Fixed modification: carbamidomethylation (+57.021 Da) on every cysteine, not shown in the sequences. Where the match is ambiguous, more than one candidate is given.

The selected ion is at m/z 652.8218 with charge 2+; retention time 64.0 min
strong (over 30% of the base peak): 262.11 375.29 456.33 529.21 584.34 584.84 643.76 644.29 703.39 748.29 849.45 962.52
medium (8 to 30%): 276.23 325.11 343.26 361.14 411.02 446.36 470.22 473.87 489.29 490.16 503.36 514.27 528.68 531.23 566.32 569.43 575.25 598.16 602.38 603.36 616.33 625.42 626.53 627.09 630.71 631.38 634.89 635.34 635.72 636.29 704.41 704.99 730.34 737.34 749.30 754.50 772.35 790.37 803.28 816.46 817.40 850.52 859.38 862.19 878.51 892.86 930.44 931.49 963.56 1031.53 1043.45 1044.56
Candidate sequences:
1) GSESQLQEALSR, 99%
Chemical formula: C52H89N17O22
Theoretical neutral mass: 1303.6368 Da
Mass error: -5.9 ppm
Share of listed intensity explained: 41%
Bond coverage: 8 of 11
Protein match: NAD(P)(+)--arginine ADP-ribosyltransferase (AB1Y20_023064, A0AB34JG02)
Order not shown by the fragments: G1-E3, S11-R12
Fragment annotation:
584.34,b6-H2O+
644.29,precursor-H2O++
262.11,y2+
375.29,y3+
703.39,y6+
816.46,y7+
1043.45,b10+
602.38,b6+
1031.53,y9+
930.44,b9+
730.34,b7+
575.25,y5+
1044.56,b10+ iso1
446.36,y4+
489.29,b5+
817.40,y7+ iso1
859.38,b8+
704.41,y6+ iso1
361.14,b4+
931.49,b9+ iso1

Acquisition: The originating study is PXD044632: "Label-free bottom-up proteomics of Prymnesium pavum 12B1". Organism of origin: Prymnesium parvum. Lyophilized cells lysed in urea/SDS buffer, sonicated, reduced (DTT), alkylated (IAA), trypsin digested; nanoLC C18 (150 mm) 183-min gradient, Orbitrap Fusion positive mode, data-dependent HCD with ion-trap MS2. Conditions of this sample: strain: 12B1; material: lyophilized cell pellet; extract: tryptic peptides (urea/SDS lysate). Peptides were produced with trypsin as the protease. Mass spectrometer Orbitrap Fusion, fragmentation CID. Fragment m/z values are accurate only to about 0.5.